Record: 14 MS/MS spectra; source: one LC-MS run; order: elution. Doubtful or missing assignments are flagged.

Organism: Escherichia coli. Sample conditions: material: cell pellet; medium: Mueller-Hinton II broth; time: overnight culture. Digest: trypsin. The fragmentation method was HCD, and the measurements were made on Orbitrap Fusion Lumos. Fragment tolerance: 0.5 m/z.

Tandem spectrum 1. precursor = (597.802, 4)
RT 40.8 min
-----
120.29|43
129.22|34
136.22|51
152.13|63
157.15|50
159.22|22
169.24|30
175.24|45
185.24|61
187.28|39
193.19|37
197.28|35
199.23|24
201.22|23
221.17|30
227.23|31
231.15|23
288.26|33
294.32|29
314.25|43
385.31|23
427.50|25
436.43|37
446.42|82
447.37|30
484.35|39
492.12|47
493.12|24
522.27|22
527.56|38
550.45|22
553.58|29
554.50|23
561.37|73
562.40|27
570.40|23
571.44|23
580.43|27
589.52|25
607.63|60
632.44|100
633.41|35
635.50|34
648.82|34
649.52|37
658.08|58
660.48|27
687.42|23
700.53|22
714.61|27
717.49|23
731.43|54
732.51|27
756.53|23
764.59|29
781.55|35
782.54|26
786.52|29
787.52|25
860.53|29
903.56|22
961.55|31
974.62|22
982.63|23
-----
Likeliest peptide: KFAHSN(deam)GQLNDTLTEVADGTLR
Confidence: favoured
Also possible: KFAHSNGQLN(deam)DTLTEVADGTLR, outside chance; KFAHSNGQ(deam)LNDTLTEVADGTLR, outside chance
Source protein: NADPH:quinone oxidoreductase MdaB (mdaB, P0AEY7) | Organism: Escherichia coli | Precursor neutral mass: 2387.179 Da
Matched peaks (top candidate): [(175.24, "y1"), (288.26, "y2"), (446.42, "y4"), (561.37, "y5"), (632.44, "y6"), (731.43, "y7"), (860.53, "y8"), (961.55, "y9"), (484.35, "b4"), (571.44, "b5"), (436.43, "b8²⁺"), (607.63, "b11²⁺"), (658.08, "b12²⁺"), (714.61, "b13²⁺"), (553.58, "b15³⁺"), (157.15, "y1-H2O"), (120.29, "imm. F"), (447.37, "y4 13C"), (562.40, "y5 13C"), (633.41, "y6 13C"), (732.51, "y7 13C")]

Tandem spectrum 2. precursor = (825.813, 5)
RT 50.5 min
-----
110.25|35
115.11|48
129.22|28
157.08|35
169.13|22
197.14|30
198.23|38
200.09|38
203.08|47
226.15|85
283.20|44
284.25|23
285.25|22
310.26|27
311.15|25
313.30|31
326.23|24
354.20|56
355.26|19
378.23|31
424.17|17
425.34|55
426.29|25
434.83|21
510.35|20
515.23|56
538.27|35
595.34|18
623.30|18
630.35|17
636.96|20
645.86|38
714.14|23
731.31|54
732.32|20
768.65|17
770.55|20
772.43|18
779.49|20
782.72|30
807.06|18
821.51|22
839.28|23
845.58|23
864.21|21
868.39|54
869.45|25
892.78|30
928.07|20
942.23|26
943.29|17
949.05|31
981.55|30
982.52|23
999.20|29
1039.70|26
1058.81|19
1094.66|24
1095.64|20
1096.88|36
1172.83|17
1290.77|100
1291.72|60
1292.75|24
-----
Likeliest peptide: SDVPQGAAILGAISGAHHVHQMAEHYGVPVILHTDHC(cam)AK isolated at M+1
Confidence: probable
Also possible: none
Explained intensity: 41% | Source protein: Fructose-bisphosphate aldolase class 2 (fbaA, P0AB72) | Organism: Escherichia coli | Precursor neutral mass: 4124.029 Da (M+1 peak)
Matched peaks: [(378.23, "y3"), (515.23, "y4"), (630.35, "y5"), (731.31, "y6"), (868.39, "y7"), (434.83, "y7²⁺"), (981.55, "y8"), (1290.77, "y11"), (645.86, "y11²⁺"), (1039.70, "y18²⁺"), (949.05, "y25³⁺"), (203.08, "b2"), (129.22, "y1-H2O"), (821.51, "b9-H2O"), (200.09, "y2-H2O or b4²⁺"), (839.28, "b25³⁺ or b9"), (1094.66, "y9 or y19-H2O²⁺"), (110.25, "imm. H"), (732.32, "y6 13C"), (869.45, "y7 13C"), (982.52, "y8 13C"), (1291.72, "y11 13C")]

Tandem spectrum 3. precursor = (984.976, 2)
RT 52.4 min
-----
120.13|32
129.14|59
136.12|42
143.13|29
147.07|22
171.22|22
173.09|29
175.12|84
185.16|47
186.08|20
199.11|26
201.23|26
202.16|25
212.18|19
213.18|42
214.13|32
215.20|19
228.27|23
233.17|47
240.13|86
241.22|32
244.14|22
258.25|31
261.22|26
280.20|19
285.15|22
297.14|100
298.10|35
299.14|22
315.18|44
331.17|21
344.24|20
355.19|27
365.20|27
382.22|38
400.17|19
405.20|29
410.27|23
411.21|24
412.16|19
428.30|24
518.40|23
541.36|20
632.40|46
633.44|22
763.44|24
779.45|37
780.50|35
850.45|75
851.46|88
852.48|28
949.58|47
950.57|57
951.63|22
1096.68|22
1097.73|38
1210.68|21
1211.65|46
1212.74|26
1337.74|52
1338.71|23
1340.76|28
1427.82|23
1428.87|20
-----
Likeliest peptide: EQGLNSEN(deam)FVAFNLTER
Confidence: uncertain
Also possible: EQGLNSENFVAFN(deam)LTER, outside chance; EQGLNSENFVAFNLTER isolated at M+1, outside chance
Source protein: Phosphoenolpyruvate carboxykinase (ATP) (pckA, Q8X733) | Organism: Escherichia coli | Precursor neutral mass: 1967.937 Da
Matched peaks (top candidate): [(175.12, "y1"), (405.20, "y3"), (518.40, "y4"), (632.40, "y5"), (779.45, "y6"), (850.45, "y7"), (949.58, "y8"), (1096.68, "y9"), (1211.65, "y10"), (1340.76, "y11"), (1427.82, "y12"), (258.25, "b2"), (315.18, "b3"), (428.30, "b4"), (1337.74, "b12"), (240.13, "b2-H2O"), (297.14, "b3-H2O"), (410.27, "b4-H2O"), (411.21, "b4-NH3"), (400.17, "a4"), (120.13, "imm. F"), (633.44, "y5 13C"), (1212.74, "y10 13C"), (1338.71, "b12 13C"), (1428.87, "y12 13C")]

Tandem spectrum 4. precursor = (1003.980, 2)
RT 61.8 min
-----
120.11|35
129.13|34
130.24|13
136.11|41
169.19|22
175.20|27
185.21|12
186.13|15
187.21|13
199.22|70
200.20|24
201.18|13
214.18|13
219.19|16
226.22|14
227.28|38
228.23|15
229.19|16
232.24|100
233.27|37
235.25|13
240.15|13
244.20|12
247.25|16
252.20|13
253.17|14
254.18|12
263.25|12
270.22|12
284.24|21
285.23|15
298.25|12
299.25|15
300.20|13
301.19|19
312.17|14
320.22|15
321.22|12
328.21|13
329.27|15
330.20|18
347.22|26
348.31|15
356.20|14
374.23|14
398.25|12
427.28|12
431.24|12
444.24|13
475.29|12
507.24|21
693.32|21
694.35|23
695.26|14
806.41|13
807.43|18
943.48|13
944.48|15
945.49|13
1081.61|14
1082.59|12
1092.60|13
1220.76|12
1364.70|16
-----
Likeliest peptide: IIFDGVNSAFHLWC(cam)N(deam)GR
Confidence: secure
Also possible: none
Explained intensity: 36% | Source protein: Beta-galactosidase (lacZ, Q8X685) | Organism: Escherichia coli | Precursor neutral mass: 2005.945 Da
Matched peaks: [(175.20, "y1"), (232.24, "y2"), (347.22, "y3"), (507.24, "y4"), (693.32, "y5"), (806.41, "y6"), (943.48, "y7"), (227.28, "b2"), (374.23, "b3"), (214.18, "y2-H2O"), (329.27, "y3-H2O"), (330.20, "y3-NH3"), (356.20, "b3-H2O"), (199.22, "a2"), (120.11, "imm. F")]

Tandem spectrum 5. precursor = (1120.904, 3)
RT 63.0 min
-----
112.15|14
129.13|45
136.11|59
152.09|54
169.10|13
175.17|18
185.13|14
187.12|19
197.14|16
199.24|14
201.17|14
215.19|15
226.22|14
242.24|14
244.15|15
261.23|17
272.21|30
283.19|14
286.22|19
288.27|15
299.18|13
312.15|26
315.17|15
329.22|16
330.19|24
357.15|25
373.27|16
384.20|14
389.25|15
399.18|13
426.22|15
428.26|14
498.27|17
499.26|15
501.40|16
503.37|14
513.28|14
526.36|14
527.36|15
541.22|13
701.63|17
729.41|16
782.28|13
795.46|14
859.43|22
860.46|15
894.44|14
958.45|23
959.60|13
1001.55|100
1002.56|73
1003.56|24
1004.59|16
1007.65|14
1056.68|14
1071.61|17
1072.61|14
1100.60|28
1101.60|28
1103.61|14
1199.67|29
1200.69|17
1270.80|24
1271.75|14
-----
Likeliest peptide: GMLSHWM(ox)VIKDGIISNYQAVVPSTWNSGPR isolated at M+1
Confidence: favoured
Also possible: none
Precursor neutral mass: 3359.690 Da (M+1 peak)
Matched peaks: [(175.17, "y1"), (272.21, "y2"), (329.22, "y3"), (1001.55, "y9"), (501.40, "y9²⁺"), (1100.60, "y10"), (1270.80, "y12"), (389.25, "b4"), (526.36, "b5"), (859.43, "b7"), (958.45, "b8"), (1071.61, "b9"), (513.28, "y5-NH3"), (498.27, "a5"), (1199.67, "y11 or b10"), (136.11, "imm. Y"), (860.46, "b7 13C"), (959.60, "b8 13C"), (1002.56, "y9 13C"), (1072.61, "b9 13C"), (1271.75, "y12 13C")]

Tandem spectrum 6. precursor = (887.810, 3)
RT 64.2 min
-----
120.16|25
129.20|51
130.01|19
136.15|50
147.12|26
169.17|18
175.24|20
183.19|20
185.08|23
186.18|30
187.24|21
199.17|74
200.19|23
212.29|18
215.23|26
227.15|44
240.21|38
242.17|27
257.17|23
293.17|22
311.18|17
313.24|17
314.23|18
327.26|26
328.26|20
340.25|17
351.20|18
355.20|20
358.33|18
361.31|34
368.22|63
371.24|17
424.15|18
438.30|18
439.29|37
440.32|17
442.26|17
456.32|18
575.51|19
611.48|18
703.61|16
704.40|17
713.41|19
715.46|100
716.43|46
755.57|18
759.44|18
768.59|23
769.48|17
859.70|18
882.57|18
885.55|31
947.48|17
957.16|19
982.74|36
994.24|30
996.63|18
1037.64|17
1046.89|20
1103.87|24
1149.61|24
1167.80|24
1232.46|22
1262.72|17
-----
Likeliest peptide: LLYEMVDREIANAQQGLPSGITLK isolated at M+2
Confidence: favoured
Also possible: LLYEMVDREIAN(deam)AQQGLPSGITLK isolated at M+1, outside chance
Source protein: Polyphosphate kinase (ppk, P0A7B2) | Organism: Escherichia coli | Precursor neutral mass: 2660.408 Da (M+2 peak)
Matched peaks (top candidate): [(147.12, "y1"), (361.31, "y3"), (715.46, "y7"), (358.33, "y7²⁺"), (885.55, "y9"), (227.15, "b2"), (1149.61, "b9"), (575.51, "b9²⁺"), (1262.72, "b10"), (129.20, "y1-H2O"), (242.17, "y2-H2O"), (456.32, "y4-H2O"), (199.17, "a2"), (996.63, "y10-NH3 or y19-H2O²⁺"), (136.15, "imm. Y"), (716.43, "y7 13C")]

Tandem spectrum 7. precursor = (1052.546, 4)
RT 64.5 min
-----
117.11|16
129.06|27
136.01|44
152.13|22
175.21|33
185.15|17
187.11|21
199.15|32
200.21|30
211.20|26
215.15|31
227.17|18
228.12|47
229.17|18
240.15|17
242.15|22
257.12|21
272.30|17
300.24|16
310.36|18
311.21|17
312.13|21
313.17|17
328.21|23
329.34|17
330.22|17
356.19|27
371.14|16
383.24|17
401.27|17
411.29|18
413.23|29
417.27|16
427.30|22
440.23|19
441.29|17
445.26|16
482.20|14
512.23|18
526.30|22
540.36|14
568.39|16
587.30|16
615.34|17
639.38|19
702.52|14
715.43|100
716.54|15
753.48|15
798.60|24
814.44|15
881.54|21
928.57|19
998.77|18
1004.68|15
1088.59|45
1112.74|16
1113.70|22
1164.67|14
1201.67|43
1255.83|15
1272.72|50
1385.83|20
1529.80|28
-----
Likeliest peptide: VQQAIDTITLLQMEIEELKEKNNSLSQEVQNAQHQR isolated at M+1
Confidence: favoured
Also possible: VQQAIDTITLLQMEIEELKEKN(deam)NSLSQEVQNAQHQR, outside chance; VQQAIDTITLLQMEIEELKEKNN(deam)SLSQEVQNAQHQR, outside chance
Precursor neutral mass: 4206.155 Da (M+1 peak)
Matched peaks (top candidate): [(175.21, "y1"), (152.13, "y2²⁺"), (440.23, "y3"), (568.39, "y4"), (639.38, "y5"), (753.48, "y6"), (881.54, "y7"), (228.12, "b2"), (356.19, "b3"), (427.30, "b4"), (540.36, "b5"), (211.20, "b2-NH3"), (328.21, "a3")]

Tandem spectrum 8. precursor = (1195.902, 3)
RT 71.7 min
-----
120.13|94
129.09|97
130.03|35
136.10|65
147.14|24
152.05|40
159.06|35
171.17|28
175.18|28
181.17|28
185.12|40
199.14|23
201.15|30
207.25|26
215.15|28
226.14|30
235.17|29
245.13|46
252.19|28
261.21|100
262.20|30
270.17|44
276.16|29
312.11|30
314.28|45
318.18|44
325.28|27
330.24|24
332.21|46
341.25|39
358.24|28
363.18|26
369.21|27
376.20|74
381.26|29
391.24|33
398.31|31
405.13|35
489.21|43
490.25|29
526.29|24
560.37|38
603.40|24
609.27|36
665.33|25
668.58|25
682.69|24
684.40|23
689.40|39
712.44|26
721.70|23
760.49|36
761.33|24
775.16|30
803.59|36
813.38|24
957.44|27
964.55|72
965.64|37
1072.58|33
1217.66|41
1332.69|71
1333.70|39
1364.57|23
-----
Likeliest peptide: KPVNSWTC(cam)EDFLAVDESFQPTAVGFAEALN(deam)NK
Confidence: uncertain
Also possible: KPVNSWTC(cam)EDFLAVDESFQPTAVGFAEALNN(deam)K, uncertain
Source protein: Acid stress chaperone HdeA (hdeA, P0AET0) | Organism: Escherichia coli | Precursor neutral mass: 3584.684 Da
Matched peaks (top candidate): [(147.14, "y1"), (261.21, "y2"), (376.20, "y3"), (489.21, "y4"), (560.37, "y5"), (689.40, "y6"), (760.49, "y7"), (964.55, "y9"), (1332.69, "y13"), (226.14, "b2"), (325.28, "b3"), (526.29, "b5"), (712.44, "b6"), (813.38, "b7"), (609.27, "b10²⁺"), (1364.57, "b11"), (775.16, "b13²⁺"), (129.09, "y1-H2O"), (358.24, "y3-H2O"), (684.40, "a6"), (120.13, "imm. F"), (159.06, "imm. W"), (965.64, "y9 13C"), (1333.70, "y13 13C")]

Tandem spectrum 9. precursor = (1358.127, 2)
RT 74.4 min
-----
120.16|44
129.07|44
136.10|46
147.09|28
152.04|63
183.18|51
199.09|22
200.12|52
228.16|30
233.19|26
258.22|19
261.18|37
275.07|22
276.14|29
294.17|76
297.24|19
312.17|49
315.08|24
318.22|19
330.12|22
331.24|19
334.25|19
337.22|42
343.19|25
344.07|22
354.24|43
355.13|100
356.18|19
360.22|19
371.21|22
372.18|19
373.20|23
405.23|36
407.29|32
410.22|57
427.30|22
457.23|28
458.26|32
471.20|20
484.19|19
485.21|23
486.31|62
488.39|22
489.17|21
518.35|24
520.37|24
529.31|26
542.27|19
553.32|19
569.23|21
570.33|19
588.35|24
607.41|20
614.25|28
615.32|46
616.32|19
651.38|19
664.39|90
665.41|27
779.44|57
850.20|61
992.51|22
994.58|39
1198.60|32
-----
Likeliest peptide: QVSGMEYTLC(cam)NSFGFGGTN(deam)GSLIFK
Confidence: secure
Also possible: none
Explained intensity: 52% | Source protein: 3-oxoacyl-[acyl-carrier-protein] synthase 2 (fabF, P0AAI7) | Organism: Escherichia coli | Precursor neutral mass: 2714.239 Da
Matched peaks: [(147.09, "y1"), (294.17, "y2"), (407.29, "y3"), (520.37, "y4"), (607.41, "y5"), (664.39, "y6"), (779.44, "y7"), (994.58, "y10"), (1198.60, "y12"), (228.16, "b2"), (315.08, "b3"), (372.18, "b4"), (129.07, "y1-H2O"), (276.14, "y2-H2O"), (297.24, "b3-H2O"), (354.24, "b4-H2O"), (355.13, "b4-NH3"), (485.21, "b5-H2O"), (486.31, "b5-NH3"), (614.25, "b6-H2O"), (615.32, "b6-NH3"), (992.51, "b9-NH3"), (200.12, "a2"), (120.16, "imm. F"), (136.10, "imm. Y"), (356.18, "b4-NH3 13C"), (616.32, "b6-NH3 13C"), (665.41, "y6 13C")]

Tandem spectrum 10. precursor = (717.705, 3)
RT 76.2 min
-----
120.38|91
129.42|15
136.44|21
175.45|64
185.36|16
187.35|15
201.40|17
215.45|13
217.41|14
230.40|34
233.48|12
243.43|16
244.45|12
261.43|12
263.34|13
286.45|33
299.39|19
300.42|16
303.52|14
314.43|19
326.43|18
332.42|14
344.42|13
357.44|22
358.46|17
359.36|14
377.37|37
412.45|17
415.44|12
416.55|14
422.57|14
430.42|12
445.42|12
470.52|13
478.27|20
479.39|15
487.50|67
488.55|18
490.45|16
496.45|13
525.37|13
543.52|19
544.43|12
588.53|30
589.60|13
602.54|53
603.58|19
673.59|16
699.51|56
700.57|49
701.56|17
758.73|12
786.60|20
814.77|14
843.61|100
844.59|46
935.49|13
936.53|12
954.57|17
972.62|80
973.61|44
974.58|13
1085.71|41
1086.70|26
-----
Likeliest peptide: FN(deam)NFINDSLLEGAIDALKR
Confidence: probable
Also possible: FNN(deam)FINDSLLEGAIDALKR, outside chance
Explained intensity: 45% | Source protein: 6,7-dimethyl-8-ribityllumazine synthase (ribH, P61717) | Organism: Escherichia coli | Precursor neutral mass: 2150.093 Da
Matched peaks (top candidate): [(416.55, "y3"), (487.50, "y4"), (602.54, "y5"), (786.60, "y7"), (843.61, "y8"), (422.57, "y8²⁺"), (972.62, "y9"), (1085.71, "y10"), (814.77, "y15²⁺"), (377.37, "b3"), (935.49, "b8-H2O"), (543.52, "y10²⁺ or y15³⁺"), (120.38, "imm. F"), (488.55, "y4 13C"), (603.58, "y5 13C"), (844.59, "y8 13C"), (973.61, "y9 13C"), (1086.70, "y10 13C")]

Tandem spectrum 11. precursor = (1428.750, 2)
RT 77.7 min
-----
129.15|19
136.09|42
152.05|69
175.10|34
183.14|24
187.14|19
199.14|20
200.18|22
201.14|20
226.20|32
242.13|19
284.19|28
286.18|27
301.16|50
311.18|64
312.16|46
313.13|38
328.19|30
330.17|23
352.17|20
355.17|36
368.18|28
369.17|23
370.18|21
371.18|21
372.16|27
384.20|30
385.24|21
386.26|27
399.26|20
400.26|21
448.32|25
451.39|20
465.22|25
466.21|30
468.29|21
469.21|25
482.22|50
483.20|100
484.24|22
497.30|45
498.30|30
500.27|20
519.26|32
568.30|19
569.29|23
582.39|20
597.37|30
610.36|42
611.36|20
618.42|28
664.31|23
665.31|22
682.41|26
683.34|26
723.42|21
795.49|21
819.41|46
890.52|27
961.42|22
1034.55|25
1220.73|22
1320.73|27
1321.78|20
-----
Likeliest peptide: QAQGDISIPQSALIIGGGDVAMDVASTLK isolated at M+1
Confidence: probable
Also possible: none
Explained intensity: 33% | Source protein: NAD-dependent dihydropyrimidine dehydrogenase subunit PreT (preT, Q8X645) | Organism: Escherichia coli | Precursor neutral mass: 2855.485 Da (M+1 peak)
Matched peaks: [(448.32, "y4"), (519.26, "y5"), (618.42, "y6"), (1034.55, "y10"), (1320.73, "y14"), (200.18, "b2"), (328.19, "b3"), (500.27, "b5"), (129.15, "y1-H2O"), (242.13, "y2-H2O"), (183.14, "b2-NH3"), (311.18, "b3-NH3"), (368.18, "b4-NH3"), (482.22, "b5-H2O"), (483.20, "b5-NH3"), (682.41, "b7-H2O"), (683.34, "b7-NH3"), (795.49, "b8-H2O"), (484.24, "b5-NH3 13C"), (1321.78, "y14 13C")]

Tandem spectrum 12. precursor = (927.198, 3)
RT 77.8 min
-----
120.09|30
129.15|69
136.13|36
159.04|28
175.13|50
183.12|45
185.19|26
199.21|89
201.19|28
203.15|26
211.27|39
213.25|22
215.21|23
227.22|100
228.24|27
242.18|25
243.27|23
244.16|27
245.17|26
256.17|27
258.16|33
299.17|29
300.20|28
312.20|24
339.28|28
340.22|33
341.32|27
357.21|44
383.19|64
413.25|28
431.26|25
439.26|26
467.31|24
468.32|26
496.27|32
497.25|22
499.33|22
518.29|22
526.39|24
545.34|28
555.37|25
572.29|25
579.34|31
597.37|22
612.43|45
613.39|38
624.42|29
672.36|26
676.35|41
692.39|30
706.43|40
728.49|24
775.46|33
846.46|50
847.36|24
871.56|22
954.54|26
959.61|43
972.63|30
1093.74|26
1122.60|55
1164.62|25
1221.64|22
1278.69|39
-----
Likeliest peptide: LLLPLGDIKPLQQAGVYLAVMNQAGR isolated at M+1
Confidence: secure
Also possible: none
Explained intensity: 38% | Source protein: Alpha-2-macroglobulin (yfhM, P76578) | Organism: Escherichia coli | Precursor neutral mass: 2778.572 Da (M+1 peak)
Matched peaks: [(175.13, "y1"), (431.26, "y4"), (545.34, "y5"), (676.35, "y6"), (775.46, "y7"), (846.46, "y8"), (959.61, "y9"), (1122.60, "y10"), (1221.64, "y11"), (1278.69, "y12"), (972.63, "y18²⁺"), (227.22, "b2"), (340.22, "b3"), (215.21, "y2-NH3"), (413.25, "y4-H2O"), (706.43, "b13-H2O²⁺"), (199.21, "a2"), (312.20, "a3"), (136.13, "imm. Y"), (847.36, "y8 13C")]

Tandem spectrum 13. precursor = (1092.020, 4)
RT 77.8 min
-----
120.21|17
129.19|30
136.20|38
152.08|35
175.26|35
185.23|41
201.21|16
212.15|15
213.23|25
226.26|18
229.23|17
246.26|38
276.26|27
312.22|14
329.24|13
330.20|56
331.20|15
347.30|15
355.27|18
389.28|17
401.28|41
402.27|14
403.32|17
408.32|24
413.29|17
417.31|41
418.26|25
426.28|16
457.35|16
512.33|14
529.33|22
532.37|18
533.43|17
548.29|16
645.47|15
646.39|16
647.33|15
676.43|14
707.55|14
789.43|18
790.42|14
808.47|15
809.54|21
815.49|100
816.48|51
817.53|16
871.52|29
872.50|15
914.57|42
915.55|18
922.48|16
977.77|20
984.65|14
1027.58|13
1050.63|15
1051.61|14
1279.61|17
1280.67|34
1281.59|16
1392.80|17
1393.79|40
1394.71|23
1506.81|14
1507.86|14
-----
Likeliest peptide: IVEDMASGLSHYLADQGFDSLQEM(ox)VGLANNNIVPAEDLDR isolated at M+2
Confidence: outside chance
Also possible: IVEDM(ox)ASGLSHYLADQGFDSLQEMVGLANNNIVPAEDLDR isolated at M+2, outside chance
Precursor neutral mass: 4364.051 Da (M+2 peak)
Matched peaks (top candidate): [(175.26, "y1"), (403.32, "y3"), (815.49, "y7"), (408.32, "y7²⁺"), (914.57, "y8"), (1027.58, "y9"), (213.23, "b2"), (457.35, "b4"), (330.20, "b6²⁺"), (185.23, "a2"), (120.21, "imm. F"), (136.20, "imm. Y"), (816.48, "y7 13C"), (915.55, "y8 13C")]

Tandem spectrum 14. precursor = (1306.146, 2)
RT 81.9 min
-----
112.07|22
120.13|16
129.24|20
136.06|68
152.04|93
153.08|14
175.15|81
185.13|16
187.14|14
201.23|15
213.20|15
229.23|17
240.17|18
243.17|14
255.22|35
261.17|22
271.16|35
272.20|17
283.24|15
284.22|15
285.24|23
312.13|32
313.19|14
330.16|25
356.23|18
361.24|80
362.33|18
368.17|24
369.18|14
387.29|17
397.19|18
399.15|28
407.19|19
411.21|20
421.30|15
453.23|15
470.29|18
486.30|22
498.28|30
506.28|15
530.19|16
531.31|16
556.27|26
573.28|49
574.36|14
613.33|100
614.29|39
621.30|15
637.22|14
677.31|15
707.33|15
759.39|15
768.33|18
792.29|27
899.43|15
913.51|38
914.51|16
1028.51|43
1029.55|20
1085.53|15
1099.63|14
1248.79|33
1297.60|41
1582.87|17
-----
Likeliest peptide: DRLIDQGDDAIAEVLNLWPDADR isolated at M+1
Confidence: secure
Also possible: none
Explained intensity: 43% | Source protein: Dual-action ribosomal maturation protein DarP (darP, P0A8X1) | Organism: Escherichia coli | Precursor neutral mass: 2610.277 Da (M+1 peak)
Matched peaks: [(175.15, "y1"), (361.24, "y3"), (573.28, "y5"), (759.39, "y6"), (1582.87, "y14"), (498.28, "b4"), (613.33, "b5"), (913.51, "b8"), (1028.51, "b9"), (556.27, "y5-NH3"), (255.22, "b2-NH3"), (368.17, "b3-NH3"), (470.29, "a4"), (1099.63, "y9 or b10"), (1297.60, "precursor-NH3²⁺"), (362.33, "y3 13C"), (574.36, "y5 13C"), (614.29, "b5 13C"), (914.51, "b8 13C"), (1029.55, "b9 13C")]